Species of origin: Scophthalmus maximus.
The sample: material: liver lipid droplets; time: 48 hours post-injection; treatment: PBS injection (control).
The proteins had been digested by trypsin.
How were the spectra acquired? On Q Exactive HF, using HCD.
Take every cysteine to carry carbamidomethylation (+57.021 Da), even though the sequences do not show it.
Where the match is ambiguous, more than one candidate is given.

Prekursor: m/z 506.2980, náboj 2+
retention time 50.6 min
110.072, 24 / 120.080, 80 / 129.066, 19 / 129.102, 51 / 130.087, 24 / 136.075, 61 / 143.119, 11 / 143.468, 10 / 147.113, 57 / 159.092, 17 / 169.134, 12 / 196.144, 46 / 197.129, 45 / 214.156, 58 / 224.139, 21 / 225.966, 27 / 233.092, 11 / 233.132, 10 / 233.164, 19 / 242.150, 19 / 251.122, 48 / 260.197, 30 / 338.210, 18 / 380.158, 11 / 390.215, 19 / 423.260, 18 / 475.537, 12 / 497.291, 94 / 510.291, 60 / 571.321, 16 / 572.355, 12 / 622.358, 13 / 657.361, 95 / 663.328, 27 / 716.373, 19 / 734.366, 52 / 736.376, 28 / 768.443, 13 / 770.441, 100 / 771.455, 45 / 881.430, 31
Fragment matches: 770.441 [y(6)], 657.361 [y(5)], 497.291 [parent-H2O 2+], 120.080 [immonium F], 136.075 [immonium Y], 510.291 [y(4)], 214.156 [a(2)], 147.113 [y(1)], 129.102 [y(1)-H2O], 260.197 [y(2)], 130.087 [y(1)-NH3], 224.139 [b(2)-H2O], 242.150 [b(2)], 423.260 [y(3)], 338.210 [b(3)-NH3], 571.321 [b(5)-H2O]
Peptide matches: {"QILFSYLK": "99%"}
Mods: none
Formula: C50H78N10O12
Precursor mass error: +1.4 ppm
Explained intensity: 58%
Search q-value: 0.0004
Precursor neutral mass: 1010.581 Da
Likely interfering peptide: MFASWWGK/2 at m/z 506.74, with 390.215 [y(3)], 663.328 [y(5)], 734.366 [y(6)], 881.430 [y(7)]